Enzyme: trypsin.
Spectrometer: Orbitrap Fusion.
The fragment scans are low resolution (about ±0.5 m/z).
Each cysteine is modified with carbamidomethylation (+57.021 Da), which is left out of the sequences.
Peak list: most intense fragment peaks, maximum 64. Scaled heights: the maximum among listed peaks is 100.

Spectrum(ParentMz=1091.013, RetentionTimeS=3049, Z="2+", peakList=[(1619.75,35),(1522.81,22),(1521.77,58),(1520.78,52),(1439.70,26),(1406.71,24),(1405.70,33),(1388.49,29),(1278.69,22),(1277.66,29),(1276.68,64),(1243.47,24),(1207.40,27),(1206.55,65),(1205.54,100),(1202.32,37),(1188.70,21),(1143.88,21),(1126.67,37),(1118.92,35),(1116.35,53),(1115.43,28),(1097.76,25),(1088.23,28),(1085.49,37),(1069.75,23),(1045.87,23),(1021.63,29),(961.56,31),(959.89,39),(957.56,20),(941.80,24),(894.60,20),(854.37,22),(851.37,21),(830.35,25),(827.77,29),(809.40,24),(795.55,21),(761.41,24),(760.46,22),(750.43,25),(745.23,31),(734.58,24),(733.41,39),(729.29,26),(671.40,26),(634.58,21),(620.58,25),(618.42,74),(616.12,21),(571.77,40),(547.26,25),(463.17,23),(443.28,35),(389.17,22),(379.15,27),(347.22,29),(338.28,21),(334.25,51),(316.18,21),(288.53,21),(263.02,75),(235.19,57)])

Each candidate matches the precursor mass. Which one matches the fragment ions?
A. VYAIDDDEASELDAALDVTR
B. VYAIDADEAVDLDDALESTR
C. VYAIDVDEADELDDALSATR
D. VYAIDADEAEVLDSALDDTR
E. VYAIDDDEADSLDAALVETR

C: VYAIDVDEADELDDALSATR. Match counts for b and y ions: 5 for A, 4 for B, 14 for C, 4 for D and 4 for E.

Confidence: almost certain, 99%
Explained peaks: [(347.22, "y3"), (547.26, "y5"), (618.42, "y6"), (733.41, "y7"), (961.56, "y9"), (1205.54, "y11"), (1276.68, "y12"), (1405.70, "y13"), (1520.78, "y14"), (1619.75, "y15"), (959.89, "y18++"), (334.25, "b3"), (830.35, "y8-H2O"), (316.18, "b3-H2O"), (235.19, "a2"), (1206.55, "y11 isotope"), (1277.66, "y12 isotope"), (1406.71, "y13 isotope"), (1521.77, "y14 isotope")]